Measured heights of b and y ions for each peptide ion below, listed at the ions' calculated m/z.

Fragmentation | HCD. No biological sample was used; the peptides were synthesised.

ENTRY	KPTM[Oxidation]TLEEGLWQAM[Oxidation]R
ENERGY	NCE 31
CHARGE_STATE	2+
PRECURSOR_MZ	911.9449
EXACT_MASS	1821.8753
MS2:
175.119 = 47 [y1]
226.155 = 100 [b2]
327.203 = 9 [b3]
393.191 = 13 [y3]
474.238 = 6 [b4]
521.250 = 20 [y4]
575.286 = 7 [b5]
707.329 = 23 [y5]
817.412 = 15 [b7]
877.435 = 36 [y7]
946.455 = 7 [b8]
1006.477 = 25 [y8]
1116.561 = 9 [b10]
1135.520 = 40 [y9]
1248.604 = 24 [y10]
1302.640 = 8 [b11]
1349.652 = 23 [y11]
1496.687 = 5 [y12]
//

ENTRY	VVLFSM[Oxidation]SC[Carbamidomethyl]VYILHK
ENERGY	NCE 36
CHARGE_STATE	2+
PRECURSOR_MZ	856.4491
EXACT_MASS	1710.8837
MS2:
147.113 = 25 [y1]
199.144 = 100 [b2]
284.172 = 48 [y2]
312.228 = 33 [b3]
397.256 = 39 [y3]
510.340 = 16 [y4]
673.403 = 18 [y5]
772.472 = 12 [y6]
932.502 = 15 [y7]
1019.534 = 14 [y8]
//

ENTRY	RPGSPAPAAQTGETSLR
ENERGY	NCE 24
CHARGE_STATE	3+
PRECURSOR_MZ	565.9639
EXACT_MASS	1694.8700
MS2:
175.119 = 1 [y1]
248.137 = 1 [b5++]
254.161 = 1 [b2]
283.656 = 1 [b6++]
288.203 = 1 [y2]
303.166 = 1 [y5++]
332.182 = 7 [b7++]
367.701 = 10 [b8++]
375.235 = 3 [y3]
382.201 = 4 [y7++]
398.215 = 1 [b4]
403.219 = 21 [b9++]
446.230 = 4 [y8++]
467.249 = 14 [b10++]
476.283 = 6 [y4]
481.749 = 2 [y9++]
495.267 = 2 [b5]
517.773 = 21 [b11++]
546.283 = 2 [b12++]
565.794 = 32 [y11++]
566.305 = 100 [b6]
605.325 = 5 [y5]
610.805 = 2 [b13++]
661.328 = 1 [b14++]
662.347 = 30 [y6]
663.357 = 8 [b7]
734.394 = 13 [b8]
761.386 = 1 [b16++]
763.394 = 25 [y7]
805.432 = 12 [b9]
891.453 = 9 [y8]
933.490 = 5 [b10]
962.490 = 3 [y9]
1033.527 = 1 [y10]
1034.538 = 1 [b11]
1091.559 = 1 [b12]
1130.580 = 1 [y11]
//

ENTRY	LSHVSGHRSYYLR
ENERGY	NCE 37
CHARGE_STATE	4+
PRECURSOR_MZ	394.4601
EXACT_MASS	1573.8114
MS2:
175.119 = 59 [y1]
288.203 = 16 [y2]
332.179 = 1 [y7+++]
338.182 = 5 [b3]
380.197 = 5 [y9+++]
429.235 = 7 [y6++]
451.266 = 12 [y3]
458.906 = 13 [y11+++]
497.764 = 13 [y7++]
526.275 = 15 [y8++]
569.791 = 82 [y9++]
614.330 = 11 [y4]
619.325 = 100 [y10++]
701.362 = 36 [y5]
//

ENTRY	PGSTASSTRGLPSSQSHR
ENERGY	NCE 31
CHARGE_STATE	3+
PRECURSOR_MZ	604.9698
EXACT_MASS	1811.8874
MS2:
155.081 = 19 [b2]
175.119 = 8 [y1]
242.114 = 12 [b3]
343.161 = 2 [b4]
399.696 = 8 [y7++]
414.198 = 4 [b5]
508.262 = 8 [b11++]
527.268 = 1 [y4]
613.323 = 1 [y11++]
614.300 = 2 [y5]
656.839 = 6 [y12++]
700.355 = 34 [y13++]
735.874 = 29 [y14++]
786.398 = 27 [y15++]
798.385 = 15 [y7]
829.914 = 52 [y16++]
858.425 = 100 [y17++]
1015.517 = 4 [b11]
//

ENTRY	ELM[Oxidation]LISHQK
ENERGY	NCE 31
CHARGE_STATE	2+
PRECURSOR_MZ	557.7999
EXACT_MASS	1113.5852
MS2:
147.113 = 69 [y1]
243.134 = 10 [b2]
275.171 = 10 [y2]
390.169 = 18 [b3]
412.230 = 20 [y3]
436.737 = 27 [y7++]
493.279 = 10 [y8++]
499.262 = 100 [y4]
612.346 = 44 [y5]
725.430 = 61 [y6]
872.466 = 32 [y7]
//

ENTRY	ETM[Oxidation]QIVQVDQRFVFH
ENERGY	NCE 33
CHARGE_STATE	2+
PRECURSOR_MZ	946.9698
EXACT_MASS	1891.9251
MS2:
156.077 = 100 [y1]
231.098 = 7 [b2]
303.145 = 64 [y2]
378.133 = 14 [b3]
402.214 = 7 [y3]
506.192 = 22 [b4]
549.282 = 6 [y4]
588.301 = 2 [y9++]
619.276 = 16 [b5]
637.836 = 4 [y10++]
694.378 = 2 [y11++]
705.383 = 11 [y5]
718.344 = 4 [b6]
758.407 = 3 [y12++]
831.925 = 4 [y13++]
833.442 = 73 [y6]
846.403 = 2 [b7]
882.448 = 2 [y14++]
945.471 = 2 [b8]
948.469 = 36 [y7]
1047.537 = 33 [y8]
1175.596 = 63 [y9]
1274.664 = 90 [y10]
1344.658 = 2 [b11]
1387.748 = 24 [y11]
1491.726 = 2 [b12]
1515.807 = 9 [y12]
1590.794 = 5 [b13]
1737.863 = 5 [b14]
//

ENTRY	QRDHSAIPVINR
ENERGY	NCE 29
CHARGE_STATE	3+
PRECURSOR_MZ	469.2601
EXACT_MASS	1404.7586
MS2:
175.119 = 3 [y1]
269.130 = 5 [b4++]
289.162 = 1 [y2]
299.687 = 42 [y5++]
312.646 = 26 [b5++]
348.165 = 53 [b6++]
356.229 = 1 [y6++]
400.194 = 2 [b3]
402.246 = 14 [y3]
404.707 = 15 [b7++]
453.233 = 1 [b8++]
501.314 = 9 [y4]
537.253 = 5 [b4]
598.367 = 100 [y5]
616.331 = 1 [b11++]
624.285 = 1 [b5]
695.322 = 21 [b6]
711.451 = 5 [y6]
782.488 = 3 [y7]
808.406 = 15 [b7]
869.520 = 2 [y8]
//